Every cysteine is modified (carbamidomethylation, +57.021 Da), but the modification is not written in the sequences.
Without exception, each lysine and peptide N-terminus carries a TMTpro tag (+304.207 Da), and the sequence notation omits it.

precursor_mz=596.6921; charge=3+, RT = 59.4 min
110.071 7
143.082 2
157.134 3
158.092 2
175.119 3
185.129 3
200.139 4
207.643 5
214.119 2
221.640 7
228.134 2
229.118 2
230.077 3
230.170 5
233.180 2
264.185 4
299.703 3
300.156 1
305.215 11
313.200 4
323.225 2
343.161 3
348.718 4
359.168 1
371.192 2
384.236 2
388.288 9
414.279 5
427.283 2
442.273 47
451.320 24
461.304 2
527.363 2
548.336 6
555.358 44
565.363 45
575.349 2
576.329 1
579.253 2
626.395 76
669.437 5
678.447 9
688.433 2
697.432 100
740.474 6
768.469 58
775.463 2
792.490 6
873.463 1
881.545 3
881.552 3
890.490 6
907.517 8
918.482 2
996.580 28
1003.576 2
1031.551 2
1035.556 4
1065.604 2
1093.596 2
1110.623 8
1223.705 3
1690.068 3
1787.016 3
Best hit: HLAAALDNLNK [almost certain]
Mods: only the fixed ones; Theoretical neutral mass: 1787.0551 Da; Mass error: -0.3 ppm; Bonds covered: 10 of 10; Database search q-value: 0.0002; Measured neutral mass: 1787.054 Da
Fragment assignments:
110.071 7 immonium H
143.082 2 internal AA
157.134 3 internal LA-28
158.092 2 unknown
175.119 3 unknown
185.129 3 internal LA
200.139 4 internal NL-28
207.643 5 unknown
214.119 2 internal AAA
221.640 7 b_1^2+
228.134 2 internal NL
229.118 2 internal LD
230.077 3 internal DN
230.170 5 unknown
233.180 2 unknown
264.185 4 unknown
299.703 3 unknown
300.156 1 internal ALD
305.215 11 whole tag
313.200 4 unknown
323.225 2 unknown
343.161 3 internal LDN
348.718 4 unknown
359.168 1 unknown
371.192 2 internal AALD
384.236 2 unknown
388.288 9 unknown
414.279 5 a_1
427.283 2 unknown
442.273 47 b_1
451.320 24 y_1
461.304 2 unknown
527.363 2 a_2
548.336 6 y_2-17
555.358 44 b_2
565.363 45 y_2
575.349 2 unknown
576.329 1 unknown
579.253 2 unknown
626.395 76 b_3
669.437 5 a_4
678.447 9 y_3
688.433 2 unknown
697.432 100 b_4
740.474 6 a_5
768.469 58 b_5
775.463 2 y_4-17
792.490 6 y_4
873.463 1 unknown
881.545 3 unknown
881.552 3 b_6
890.490 6 y_5-17
907.517 8 y_5
918.482 2 unknown
996.580 28 b_7
1003.576 2 y_6-17
1031.551 2 unknown
1035.556 4 unknown
1065.604 2 unknown
1093.596 2 b_8-17
1110.623 8 b_8
1223.705 3 b_9
1690.068 3 unknown
1787.016 3 unknown

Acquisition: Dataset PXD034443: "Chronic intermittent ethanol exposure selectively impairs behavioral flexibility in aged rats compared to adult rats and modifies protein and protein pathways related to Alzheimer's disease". Taxon: Rattus norvegicus. Experimental condition: material: hippocampus; time: young adult (8 weeks old at start); tmt mix: ethanol gavage and water gavage rats; fraction: 11. Cleaved with trypsin. Run on Q Exactive HF.